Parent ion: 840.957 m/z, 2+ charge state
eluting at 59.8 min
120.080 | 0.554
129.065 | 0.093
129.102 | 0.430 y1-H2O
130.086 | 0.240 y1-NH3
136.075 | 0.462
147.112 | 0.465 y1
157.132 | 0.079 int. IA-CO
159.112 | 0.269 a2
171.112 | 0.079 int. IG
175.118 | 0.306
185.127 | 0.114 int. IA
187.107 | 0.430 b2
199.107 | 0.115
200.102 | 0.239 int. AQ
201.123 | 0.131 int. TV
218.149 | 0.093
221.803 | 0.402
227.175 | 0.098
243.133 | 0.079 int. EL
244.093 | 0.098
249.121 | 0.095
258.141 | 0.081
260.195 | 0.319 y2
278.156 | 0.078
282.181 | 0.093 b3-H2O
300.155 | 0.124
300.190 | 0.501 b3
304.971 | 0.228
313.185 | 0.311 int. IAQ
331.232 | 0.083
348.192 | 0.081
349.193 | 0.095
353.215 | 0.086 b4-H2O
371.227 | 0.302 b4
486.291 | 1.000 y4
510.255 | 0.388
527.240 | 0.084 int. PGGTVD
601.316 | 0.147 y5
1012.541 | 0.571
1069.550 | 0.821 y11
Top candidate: SVIAQIGPGGTVDPELK
Confidence: near certain, 99%
Lower-ranked matches: none found
Modified residues: none | Molecular formula: C74H125N19O25 | Intensity explained: 61% | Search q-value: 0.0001 | Protein match: Tudor domain-containing protein 5 (Tdrd5, Q5VCS6) | Organism: Mus musculus | Observed mass: 1679.899 Da

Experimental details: Sample source (organism): Mus musculus. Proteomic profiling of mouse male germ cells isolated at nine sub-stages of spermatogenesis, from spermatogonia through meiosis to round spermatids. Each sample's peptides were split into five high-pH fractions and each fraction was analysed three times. The sample: material: male germ cells; fraction: fraction 1. The digestion used trypsin. Recorded with HCD fragmentation (instrument: Q Exactive HF).